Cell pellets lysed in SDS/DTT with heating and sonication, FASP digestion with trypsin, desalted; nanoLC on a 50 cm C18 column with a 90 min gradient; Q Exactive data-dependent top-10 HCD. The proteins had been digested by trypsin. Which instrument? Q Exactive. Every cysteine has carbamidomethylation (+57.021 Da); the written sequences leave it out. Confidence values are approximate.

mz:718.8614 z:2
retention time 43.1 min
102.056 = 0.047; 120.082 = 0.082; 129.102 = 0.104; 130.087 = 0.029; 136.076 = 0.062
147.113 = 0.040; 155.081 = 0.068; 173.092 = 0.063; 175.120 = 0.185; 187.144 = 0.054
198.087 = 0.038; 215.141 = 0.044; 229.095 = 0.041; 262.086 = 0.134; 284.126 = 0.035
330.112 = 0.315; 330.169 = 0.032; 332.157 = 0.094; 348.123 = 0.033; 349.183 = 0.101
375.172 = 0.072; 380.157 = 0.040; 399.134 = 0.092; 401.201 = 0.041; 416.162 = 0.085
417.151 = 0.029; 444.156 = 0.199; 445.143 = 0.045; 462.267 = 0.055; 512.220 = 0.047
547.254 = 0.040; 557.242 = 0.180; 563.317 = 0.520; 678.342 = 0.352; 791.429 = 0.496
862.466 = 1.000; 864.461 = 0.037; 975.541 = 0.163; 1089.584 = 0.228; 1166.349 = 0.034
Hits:
1. EAM(ox)NLAIDTISSR (99%)
Modifications: oxidation on M3
Calculated mass: 1435.6977 Da
Share of listed intensity explained: 84%
Bonds covered: 9 of 12
From protein: Protein translocase subunit SecD (secD, A0AA87NUB8)
Residues the ladder does not order: E1-M3
Labelled peaks: 175.120 [y1], 349.183 [y3], 462.267 [y4], 563.317 [y5], 678.342 [y6], 791.429 [y7], 862.466 [y8], 975.541 [y9], 1089.584 [y10], 348.123 [b3], 332.157 [y3-NH3], 284.126 [b3-CH4SO], 330.112 [b3-H2O], 444.156 [b4-H2O], 445.143 [b4-NH3], 557.242 [b5-H2O], 102.056 [a1], 173.092 [a2], 187.144 [int TI-CO], 215.141 [int TI], 262.086 [int M(ox)N], 330.169 [int IDT], 375.172 [int M(ox)NL], 401.201 [int AIDT]